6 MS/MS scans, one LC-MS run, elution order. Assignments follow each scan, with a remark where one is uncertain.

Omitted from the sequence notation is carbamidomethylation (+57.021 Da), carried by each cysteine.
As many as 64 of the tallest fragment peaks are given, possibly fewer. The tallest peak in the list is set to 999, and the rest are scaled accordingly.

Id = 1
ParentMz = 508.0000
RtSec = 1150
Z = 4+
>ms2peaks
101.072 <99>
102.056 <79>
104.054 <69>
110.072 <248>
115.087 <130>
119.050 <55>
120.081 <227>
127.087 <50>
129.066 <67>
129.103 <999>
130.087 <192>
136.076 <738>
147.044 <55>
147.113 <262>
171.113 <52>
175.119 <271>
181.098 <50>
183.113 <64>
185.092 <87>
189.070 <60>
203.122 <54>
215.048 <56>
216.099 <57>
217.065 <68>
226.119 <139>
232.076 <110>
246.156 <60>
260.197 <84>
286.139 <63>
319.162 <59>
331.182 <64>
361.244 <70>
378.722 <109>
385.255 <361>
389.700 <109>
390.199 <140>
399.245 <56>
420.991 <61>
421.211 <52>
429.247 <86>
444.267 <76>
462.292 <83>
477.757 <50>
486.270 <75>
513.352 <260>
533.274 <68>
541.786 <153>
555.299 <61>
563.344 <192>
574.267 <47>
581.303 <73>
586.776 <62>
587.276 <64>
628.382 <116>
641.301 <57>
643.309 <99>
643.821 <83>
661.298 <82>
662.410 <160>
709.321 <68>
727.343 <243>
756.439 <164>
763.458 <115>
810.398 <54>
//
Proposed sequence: (+42.01)-MVM(+15.99)IQDGPQNTGADKPLR
Probability correct: 50%
Lower-ranked matches: (+42.01)-M(+15.99)VMIQDGPQNTGADKPLR (confidence 40%)
Fragment assignments (first sequence):
- y1, 175.119
- y3, 385.255
- y4, 513.352
- y5, 628.382
- y7, 756.439
- y7(2+), 378.722
- y8(2+), 429.247
- y9(2+), 486.270
- b5, 661.298
- y9-17(2+), 477.757
- y10-17(2+), 541.786
- Q immonium, 101.072
- M immonium, 104.054

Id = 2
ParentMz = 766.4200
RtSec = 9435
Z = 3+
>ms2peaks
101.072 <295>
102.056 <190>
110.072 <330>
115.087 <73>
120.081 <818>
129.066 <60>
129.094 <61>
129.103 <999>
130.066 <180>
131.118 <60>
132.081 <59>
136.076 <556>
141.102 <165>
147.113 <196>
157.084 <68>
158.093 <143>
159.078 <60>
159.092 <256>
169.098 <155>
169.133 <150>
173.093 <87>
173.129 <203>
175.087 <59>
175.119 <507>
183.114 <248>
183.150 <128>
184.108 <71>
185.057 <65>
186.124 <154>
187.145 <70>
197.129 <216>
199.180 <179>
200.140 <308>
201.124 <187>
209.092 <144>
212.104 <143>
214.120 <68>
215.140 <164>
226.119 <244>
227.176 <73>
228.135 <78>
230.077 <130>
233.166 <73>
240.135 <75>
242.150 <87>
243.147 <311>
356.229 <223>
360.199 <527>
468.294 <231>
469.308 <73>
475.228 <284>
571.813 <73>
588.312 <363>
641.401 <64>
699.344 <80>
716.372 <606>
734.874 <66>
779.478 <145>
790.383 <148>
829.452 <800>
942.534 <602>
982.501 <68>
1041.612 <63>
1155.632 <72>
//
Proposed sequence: NKILTATVDN(+0.98)ANVLLQIDNAR
Probability correct: 85%
Lower-ranked matches: NKILTATVDNAN(+0.98)VLLQIDNAR (confidence 10%)
PTMs: deamidation on N10
Intensity explained: 39%
Fragment assignments (first sequence):
- y1, 175.119
- y3, 360.199
- y4, 475.228
- y5, 588.312
- y6, 716.372
- y7, 829.452
- y8, 942.534
- y9, 1041.612
- b2, 243.147
- b3, 356.229
- b4, 469.308
- b6, 641.401
- b11(2+), 571.813
- y1-17, 158.093
- y6-17, 699.344
- b2-17, 226.119
- Q immonium, 101.072

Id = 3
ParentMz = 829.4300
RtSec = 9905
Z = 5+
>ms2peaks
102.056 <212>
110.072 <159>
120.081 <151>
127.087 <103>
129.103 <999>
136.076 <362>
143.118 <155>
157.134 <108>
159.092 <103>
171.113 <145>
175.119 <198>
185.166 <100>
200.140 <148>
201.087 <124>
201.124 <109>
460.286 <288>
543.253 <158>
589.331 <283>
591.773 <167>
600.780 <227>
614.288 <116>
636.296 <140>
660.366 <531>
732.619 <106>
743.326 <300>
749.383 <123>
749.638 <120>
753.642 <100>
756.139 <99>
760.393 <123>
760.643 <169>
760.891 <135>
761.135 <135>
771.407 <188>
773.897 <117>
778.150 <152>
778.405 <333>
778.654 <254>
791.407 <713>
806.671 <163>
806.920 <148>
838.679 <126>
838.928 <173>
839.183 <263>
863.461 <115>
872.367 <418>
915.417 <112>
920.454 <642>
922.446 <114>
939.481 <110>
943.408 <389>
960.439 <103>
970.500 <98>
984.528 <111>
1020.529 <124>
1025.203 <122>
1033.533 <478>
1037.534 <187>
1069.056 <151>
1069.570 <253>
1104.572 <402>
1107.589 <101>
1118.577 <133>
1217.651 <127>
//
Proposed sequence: ERQEAEEAKEALLQASRDQKKTQEQLALEMAELTAR at M+1
Probability correct: 90%
PTMs: none
Intensity explained: 48%
Fragment assignments:
- y1, 175.119
- y4, 460.286
- y5, 589.331
- y6, 660.366
- y7, 791.407
- y8, 920.454
- y9, 1033.533
- y10, 1104.572
- y11, 1217.651
- b4, 543.253
- b5, 614.288
- b6, 743.326
- b7, 872.367
- b8, 943.408
- b10(2+), 600.780
- b11(2+), 636.296
- b13(2+), 749.383
- b17(2+), 970.500
- b10-18(2+), 591.773
- a1, 102.056
- a8, 915.417
- internal AK, 200.140
- internal EA, 201.087

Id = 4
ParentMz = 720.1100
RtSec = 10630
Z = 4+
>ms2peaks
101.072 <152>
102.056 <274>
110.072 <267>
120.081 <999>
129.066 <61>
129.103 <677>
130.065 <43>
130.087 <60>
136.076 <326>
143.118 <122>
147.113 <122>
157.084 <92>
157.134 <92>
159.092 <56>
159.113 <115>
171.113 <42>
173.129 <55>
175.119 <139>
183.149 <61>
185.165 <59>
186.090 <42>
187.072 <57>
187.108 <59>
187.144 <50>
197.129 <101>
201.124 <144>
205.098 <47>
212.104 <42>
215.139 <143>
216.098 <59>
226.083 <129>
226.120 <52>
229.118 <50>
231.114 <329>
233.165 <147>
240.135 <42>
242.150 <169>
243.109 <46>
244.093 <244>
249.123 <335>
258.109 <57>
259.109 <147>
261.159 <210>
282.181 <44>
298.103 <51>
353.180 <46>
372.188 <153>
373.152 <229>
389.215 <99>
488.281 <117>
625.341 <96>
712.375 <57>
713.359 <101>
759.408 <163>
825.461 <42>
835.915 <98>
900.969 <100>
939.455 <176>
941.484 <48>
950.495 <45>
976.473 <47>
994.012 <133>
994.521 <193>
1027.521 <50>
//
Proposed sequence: EFNEEGALSVLQQFKESDLSHVQNK at M+1
Probability correct: 90%
PTMs: none
Intensity explained: 69%
Fragment assignments:
- y1, 147.113
- y2, 261.159
- y3, 389.215
- y4, 488.281
- y5, 625.341
- y6, 712.375
- y7, 825.461
- y9, 1027.521
- y15(2+), 900.969
- y16(2+), 950.495
- y17(2+), 994.012
- y1-18, 129.103
- y1-17, 130.087
- y3-17, 372.188
- y14-17(2+), 835.915
- y16-18(2+), 941.484
- b2-18, 259.109
- b3-18, 373.152
- a1, 102.056
- a2, 249.123
- internal GA, 129.066
- internal SV-28, 159.113
- internal LS-28, 173.129
- internal EG, 187.072
- internal SV, 187.108
- internal LS, 201.124
- internal NE-28, 216.098
- internal NE-18, 226.083
- internal DL, 229.118
- internal LQ, 242.150
- internal QN, 243.109
- internal NE, 244.093
- internal EGA, 258.109
- Q immonium, 101.072
- H immonium, 110.072
- F immonium, 120.081
- y17(2+) isotope, 994.521

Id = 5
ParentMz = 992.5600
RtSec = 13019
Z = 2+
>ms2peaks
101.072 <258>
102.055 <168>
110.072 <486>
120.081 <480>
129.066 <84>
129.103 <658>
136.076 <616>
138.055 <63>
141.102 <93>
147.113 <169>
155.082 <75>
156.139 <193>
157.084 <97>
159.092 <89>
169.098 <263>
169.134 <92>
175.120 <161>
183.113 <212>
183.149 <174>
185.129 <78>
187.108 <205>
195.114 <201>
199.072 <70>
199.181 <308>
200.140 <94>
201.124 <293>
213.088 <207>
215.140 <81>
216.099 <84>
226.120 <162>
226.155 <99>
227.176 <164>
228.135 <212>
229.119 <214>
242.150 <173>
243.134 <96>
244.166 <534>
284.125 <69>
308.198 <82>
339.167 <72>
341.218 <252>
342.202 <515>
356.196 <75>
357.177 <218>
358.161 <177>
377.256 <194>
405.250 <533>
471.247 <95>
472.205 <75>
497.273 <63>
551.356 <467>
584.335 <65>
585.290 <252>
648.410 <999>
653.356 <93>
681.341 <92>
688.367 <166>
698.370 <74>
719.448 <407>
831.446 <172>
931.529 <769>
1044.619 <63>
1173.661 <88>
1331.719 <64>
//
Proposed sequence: LLDLENIQIPDAPPPIPK at M+1
Probability correct: 50%
Lower-ranked matches: LLDLENIQ(+0.98)IPDAPPPIPK (confidence 40%)
Fragment assignments (first sequence):
- y1, 147.113
- y2, 244.166
- y5, 551.356
- y6, 648.410
- y7, 719.448
- y9, 931.529
- y10, 1044.619
- b2, 227.176
- b3, 342.202
- b5, 584.335
- b6, 698.370
- y1-18, 129.103
- y2-18, 226.155
- b6-17, 681.341
- a2, 199.181
- internal PDA, 284.125
- internal PPI, 308.198
- internal LEN-18, 339.167
- internal NIQ, 356.196
- internal LEN, 357.177
- internal DLE, 358.161
- internal PPPI, 405.250
- internal LDLE, 471.247
- internal DLEN, 472.205
- Q immonium, 101.072
- E immonium, 102.055

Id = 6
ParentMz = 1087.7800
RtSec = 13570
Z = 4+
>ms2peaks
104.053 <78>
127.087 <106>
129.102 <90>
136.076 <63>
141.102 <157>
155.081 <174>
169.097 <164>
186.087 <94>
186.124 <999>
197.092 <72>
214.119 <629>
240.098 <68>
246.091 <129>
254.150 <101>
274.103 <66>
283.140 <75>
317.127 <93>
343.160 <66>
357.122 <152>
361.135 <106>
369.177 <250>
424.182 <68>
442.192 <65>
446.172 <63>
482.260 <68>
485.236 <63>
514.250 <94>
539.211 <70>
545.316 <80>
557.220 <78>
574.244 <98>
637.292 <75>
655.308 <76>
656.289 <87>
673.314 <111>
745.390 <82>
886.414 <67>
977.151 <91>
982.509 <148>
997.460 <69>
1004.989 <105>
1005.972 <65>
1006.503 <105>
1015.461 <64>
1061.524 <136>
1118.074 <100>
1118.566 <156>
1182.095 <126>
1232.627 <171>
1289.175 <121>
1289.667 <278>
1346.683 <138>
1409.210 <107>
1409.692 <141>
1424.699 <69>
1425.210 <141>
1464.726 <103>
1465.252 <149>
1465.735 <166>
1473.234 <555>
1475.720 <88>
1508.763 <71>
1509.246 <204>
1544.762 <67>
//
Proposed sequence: NVSTGDVNVEMN(+0.98)AAPGVDLTQLLNNMRSQYEQLAEQNRK
Probability correct: 60%
Lower-ranked matches: NVSTGDVNVEMNAAPGVDLTQLLNNMRSQYEQLAEQNRK at M+1 (confidence 25%)
Fragment assignments (first sequence):
- y4, 545.316
- y6, 745.390
- y16(2+), 1004.989
- y17(2+), 1061.524
- y18(2+), 1118.074
- y19(2+), 1182.095
- y20(2+), 1232.627
- y21(2+), 1289.175
- y22(2+), 1346.683
- y24(2+), 1424.699
- y25(2+), 1473.234
- y25(3+), 982.509
- y26(2+), 1508.763
- b2, 214.119
- b6, 574.244
- b7, 673.314
- b9, 886.414
- b10, 1015.461
- y1-18, 129.102
- y12-18, 1475.720
- y25-17(2+), 1464.726
- b2-17, 197.092
- b3-18, 283.140
- b5-17, 442.192
- b6-17, 557.220
- b7-18, 655.308
- b7-17, 656.289
- b10-18, 997.460
- a2, 186.124
- internal PG-28, 127.087
- internal AP-28, 141.102
- internal PG, 155.081
- internal AP, 169.097
- internal NM, 246.091
- internal PGV, 254.150
- internal TGD, 274.103
- internal NVE, 343.160
- internal STGD, 361.135
- internal PGVD, 369.177
- internal PGVDL, 482.260
- M immonium, 104.053
- Y immonium, 136.076
- y21(2+) isotope, 1289.667
- y24(2+) isotope, 1425.210

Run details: Organism(s): Homo sapiens. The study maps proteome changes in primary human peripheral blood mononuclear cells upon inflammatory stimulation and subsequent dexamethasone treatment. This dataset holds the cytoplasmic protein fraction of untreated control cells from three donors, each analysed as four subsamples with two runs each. The digest was prepared with trypsin. MS/MS fragmentation: HCD.